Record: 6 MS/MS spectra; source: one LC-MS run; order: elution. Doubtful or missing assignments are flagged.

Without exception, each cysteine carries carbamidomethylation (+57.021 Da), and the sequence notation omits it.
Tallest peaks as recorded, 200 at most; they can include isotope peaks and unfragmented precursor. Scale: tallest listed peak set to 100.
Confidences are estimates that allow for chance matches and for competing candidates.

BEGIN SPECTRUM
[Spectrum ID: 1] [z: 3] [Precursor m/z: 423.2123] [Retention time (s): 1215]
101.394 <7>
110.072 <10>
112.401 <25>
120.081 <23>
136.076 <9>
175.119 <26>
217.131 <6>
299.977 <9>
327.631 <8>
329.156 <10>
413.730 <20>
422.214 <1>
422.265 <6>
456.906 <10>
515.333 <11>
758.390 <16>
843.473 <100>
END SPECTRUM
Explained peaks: -
Likeliest peptide: unknown

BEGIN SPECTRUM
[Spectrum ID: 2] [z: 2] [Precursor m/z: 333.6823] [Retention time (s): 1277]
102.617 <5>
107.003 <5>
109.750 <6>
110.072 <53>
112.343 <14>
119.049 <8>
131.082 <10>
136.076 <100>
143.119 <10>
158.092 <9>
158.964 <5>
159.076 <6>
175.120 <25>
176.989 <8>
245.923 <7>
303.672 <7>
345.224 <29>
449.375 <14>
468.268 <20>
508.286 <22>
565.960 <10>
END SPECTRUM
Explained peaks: -
Likeliest peptide: none found

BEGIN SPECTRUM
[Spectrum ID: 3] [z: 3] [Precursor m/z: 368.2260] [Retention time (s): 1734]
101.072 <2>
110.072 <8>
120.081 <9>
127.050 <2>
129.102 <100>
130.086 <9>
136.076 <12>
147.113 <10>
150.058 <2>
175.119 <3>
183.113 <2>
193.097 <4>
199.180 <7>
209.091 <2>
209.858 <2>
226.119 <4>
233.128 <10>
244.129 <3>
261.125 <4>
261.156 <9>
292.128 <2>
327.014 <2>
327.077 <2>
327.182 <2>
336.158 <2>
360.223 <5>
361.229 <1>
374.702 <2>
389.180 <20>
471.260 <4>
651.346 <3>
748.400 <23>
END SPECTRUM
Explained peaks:
y(1) +K	147.11
y(2) +N	261.16
y(3) +V	360.22
y(5) +YQ	651.35
y(6) +P	748.40
y(6)++	374.70
y(1)-H2O	129.10
y(1)-NH3	130.09
y(2)-NH3	244.13
y(4)-NH3	471.26
a(2)	199.18
int. PYQ	389.18
Q immonium	101.07
Y immonium	136.08
y(3) isotope	361.23
Likeliest peptide: LLKPYQVNK
Probability: 0.95
Mods: none
Precursor error: +1.4 ppm
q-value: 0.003

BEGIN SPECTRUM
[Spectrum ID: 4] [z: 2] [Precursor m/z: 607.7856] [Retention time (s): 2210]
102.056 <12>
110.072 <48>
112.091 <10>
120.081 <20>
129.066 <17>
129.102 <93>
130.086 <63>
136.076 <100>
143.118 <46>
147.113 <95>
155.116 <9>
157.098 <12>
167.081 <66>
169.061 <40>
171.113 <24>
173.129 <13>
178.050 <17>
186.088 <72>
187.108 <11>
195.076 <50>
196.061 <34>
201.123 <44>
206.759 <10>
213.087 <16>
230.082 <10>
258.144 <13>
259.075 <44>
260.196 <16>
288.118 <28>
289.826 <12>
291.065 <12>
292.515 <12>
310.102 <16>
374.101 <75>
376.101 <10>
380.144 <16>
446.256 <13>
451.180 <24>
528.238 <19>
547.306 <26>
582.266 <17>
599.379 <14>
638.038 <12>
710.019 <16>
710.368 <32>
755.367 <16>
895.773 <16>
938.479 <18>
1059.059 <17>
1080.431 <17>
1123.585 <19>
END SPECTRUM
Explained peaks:
y(1) +K	147.11
y(2) +I	260.20
y(4) +DA	446.26
y(5) +T	547.31
y(6) +Y	710.37
y(8) +DI	938.48
y(1)-H2O	129.10
y(1)-NH3	130.09
b(2)-CH4SO	213.09
b(2)-H2O	259.08
b(3)-H2O	374.10
a(1)	102.06
int. TDA	288.12
int. YTD	380.14
int. YTDA	451.18
Y immonium	136.08
Likeliest peptide: EM[+15.9949]DIYTDAIK
Probability: 0.95
Mods: oxidation on M2
Precursor error: +2.5 ppm
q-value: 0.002

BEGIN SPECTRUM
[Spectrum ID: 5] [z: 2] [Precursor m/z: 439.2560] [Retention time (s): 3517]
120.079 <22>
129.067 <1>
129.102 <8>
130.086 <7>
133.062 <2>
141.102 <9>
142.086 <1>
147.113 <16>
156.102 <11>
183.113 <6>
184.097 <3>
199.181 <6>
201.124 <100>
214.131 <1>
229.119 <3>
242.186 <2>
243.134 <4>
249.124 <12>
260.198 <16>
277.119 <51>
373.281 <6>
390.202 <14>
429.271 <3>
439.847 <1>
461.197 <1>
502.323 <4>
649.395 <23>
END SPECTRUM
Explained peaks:
y(1) +K	147.11
y(2) +I	260.20
y(3) +I	373.28
y(4) +E	502.32
y(5) +F	649.40
b(2) +DI	229.12
y(1)-H2O	129.10
y(1)-NH3	130.09
y(2)-H2O	242.19
a(2)	201.12
int. EI	243.13
int. FE-CO	249.12
int. FE	277.12
int. IFE	390.20
F immonium	120.08
Likeliest peptide: DIFEIIK
Probability: 0.70
Other contenders: DIFEILK 0.20

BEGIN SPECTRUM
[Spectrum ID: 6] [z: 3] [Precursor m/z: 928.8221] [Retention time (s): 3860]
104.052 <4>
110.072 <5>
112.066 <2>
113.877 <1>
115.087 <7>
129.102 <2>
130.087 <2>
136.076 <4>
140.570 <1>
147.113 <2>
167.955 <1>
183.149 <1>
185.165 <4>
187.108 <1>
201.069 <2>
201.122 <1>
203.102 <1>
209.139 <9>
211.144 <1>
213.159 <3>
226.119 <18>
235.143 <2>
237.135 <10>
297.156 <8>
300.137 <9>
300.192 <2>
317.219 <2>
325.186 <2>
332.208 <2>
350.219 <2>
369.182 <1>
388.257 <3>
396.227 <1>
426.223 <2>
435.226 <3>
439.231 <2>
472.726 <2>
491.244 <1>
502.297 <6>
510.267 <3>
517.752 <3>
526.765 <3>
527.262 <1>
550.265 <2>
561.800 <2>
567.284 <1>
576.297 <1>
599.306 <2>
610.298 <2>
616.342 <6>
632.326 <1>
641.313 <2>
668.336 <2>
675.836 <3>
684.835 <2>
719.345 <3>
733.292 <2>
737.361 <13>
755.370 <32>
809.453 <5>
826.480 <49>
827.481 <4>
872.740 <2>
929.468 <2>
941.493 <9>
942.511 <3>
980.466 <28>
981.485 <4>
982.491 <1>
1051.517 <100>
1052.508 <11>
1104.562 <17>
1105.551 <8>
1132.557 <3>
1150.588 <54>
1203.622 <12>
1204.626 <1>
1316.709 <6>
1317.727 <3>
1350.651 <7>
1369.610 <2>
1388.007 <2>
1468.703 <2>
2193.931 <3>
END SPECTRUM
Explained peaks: -
Likeliest peptide: unassigned
Part of the spectrum fits: HVISSGSSPQAVMSVLVYDPLNNAGLK, charge 3, m/z 928.49; its peaks: y(1) 147.11, b(2) 237.14, y(3) 317.22, b(3) 350.22, y(4) 388.26, y(5) 502.30, y(6) 616.34, b(7) 668.34, b(8) 755.37, y(8) 826.48, b(11) 1051.52, y(10) 1104.56, b(12) 1150.59

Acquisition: Cell pellets lysed in SDS/DTT with heating and sonication, FASP digestion with trypsin, desalted; nanoLC on a 50 cm C18 column with a 90 min gradient; Q Exactive data-dependent top-10 HCD. Conditions of this sample: organism: Treponema pedis; material: cell pellet. The sample was digested using trypsin. MS/MS acquired on Q Exactive.